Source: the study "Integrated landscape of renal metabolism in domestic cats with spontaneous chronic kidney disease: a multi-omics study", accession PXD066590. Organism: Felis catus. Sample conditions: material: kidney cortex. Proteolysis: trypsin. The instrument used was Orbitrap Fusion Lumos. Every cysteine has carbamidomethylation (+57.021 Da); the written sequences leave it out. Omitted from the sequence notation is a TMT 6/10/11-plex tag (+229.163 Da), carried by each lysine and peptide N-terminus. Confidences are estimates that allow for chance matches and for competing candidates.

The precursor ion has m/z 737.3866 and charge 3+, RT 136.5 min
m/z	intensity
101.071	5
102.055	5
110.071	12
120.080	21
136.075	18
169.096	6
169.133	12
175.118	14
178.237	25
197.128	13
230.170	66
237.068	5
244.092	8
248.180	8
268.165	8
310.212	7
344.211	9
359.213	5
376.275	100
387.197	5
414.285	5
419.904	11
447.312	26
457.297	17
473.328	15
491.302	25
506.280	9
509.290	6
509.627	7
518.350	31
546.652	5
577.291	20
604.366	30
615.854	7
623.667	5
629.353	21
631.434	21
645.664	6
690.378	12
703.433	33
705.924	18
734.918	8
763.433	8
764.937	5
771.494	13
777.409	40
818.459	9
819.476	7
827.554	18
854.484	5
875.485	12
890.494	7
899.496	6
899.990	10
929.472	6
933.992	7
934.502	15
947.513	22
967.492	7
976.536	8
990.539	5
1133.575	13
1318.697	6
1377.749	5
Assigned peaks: E immonium at 102.055, F immonium at 120.080, y1 at 175.118, cleaved tag at 230.170, internal GEG at 244.092, b1 at 344.211, b2 at 457.297, y5 at 577.291, b3 at 604.366, y6 at 690.378, b4 at 703.433, y7 at 777.409, b5 at 818.459, b6 at 875.485, y8 at 890.494, y9 at 947.513, b7 at 976.536, y11 at 1133.575
Candidate: NIFVN[Deamidated]GTTGEGLSLSVSER (99%)
Modified residues: deamidation on N5
Elemental formula: C92[13C]4H157N24[15N]O34
Calculated monoisotopic mass: 2209.1429 Da
Precursor error: -2.2 ppm
Intensity explained: 37%
Protein match: N-acetylneuraminate lyase (NPL, A0ABI7WEC0)
Taxon: Felis catus